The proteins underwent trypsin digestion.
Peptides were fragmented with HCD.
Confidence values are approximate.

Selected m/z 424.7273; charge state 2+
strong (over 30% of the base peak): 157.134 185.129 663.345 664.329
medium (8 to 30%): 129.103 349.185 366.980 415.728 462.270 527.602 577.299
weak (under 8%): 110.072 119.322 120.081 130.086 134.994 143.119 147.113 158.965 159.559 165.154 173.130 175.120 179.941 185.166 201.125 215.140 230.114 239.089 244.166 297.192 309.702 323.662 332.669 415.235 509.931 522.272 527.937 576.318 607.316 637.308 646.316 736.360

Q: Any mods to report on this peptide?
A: Yes, the peptide has deamidation on N4.

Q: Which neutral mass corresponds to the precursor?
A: The neutral mass is 847.440 Da, from (m/z − 1.00728) × 2.

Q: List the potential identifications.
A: ALSN[Deamidated]LSSR (secure, 98%)

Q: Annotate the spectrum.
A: y6 = 664.329 | a2 = 157.134 | b2 = 185.129 | y4 = 462.270 | y3 = 349.185 | y5 = 577.299 | parent-H2O++ = 415.728 | y6-H2O = 646.316 | y1 = 175.120 | a3 = 244.166 | y6++ = 332.669 | y6-H2O++ = 323.662 | internal-LS = 201.125 | internal-LS-CO = 173.130

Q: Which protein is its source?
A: Phosphatidate cytidylyltransferase 2 (CDS2, O95674), residues 58 to 65.

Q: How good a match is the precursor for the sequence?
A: Computed m/z 424.7272, giving +0.1 ppm error.